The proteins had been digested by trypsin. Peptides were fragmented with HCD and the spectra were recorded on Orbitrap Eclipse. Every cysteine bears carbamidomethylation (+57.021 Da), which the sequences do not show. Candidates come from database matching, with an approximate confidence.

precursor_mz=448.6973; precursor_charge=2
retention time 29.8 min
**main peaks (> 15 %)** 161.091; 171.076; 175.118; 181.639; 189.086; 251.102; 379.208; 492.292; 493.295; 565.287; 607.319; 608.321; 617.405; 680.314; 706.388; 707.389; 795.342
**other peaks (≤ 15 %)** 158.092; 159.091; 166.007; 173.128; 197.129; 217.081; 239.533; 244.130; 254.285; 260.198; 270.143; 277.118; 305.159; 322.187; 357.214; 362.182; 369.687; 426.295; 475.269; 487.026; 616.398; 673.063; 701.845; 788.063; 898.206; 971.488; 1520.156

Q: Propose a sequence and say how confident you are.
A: TDDGWFR
Chance of being right: 0.95

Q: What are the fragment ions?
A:
680.31 y5
189.09 a2
565.29 y4
795.34 y6
175.12 y1
217.08 b2
305.16 y2-NH3
322.19 y2
158.09 y1-NH3
159.09 immonium W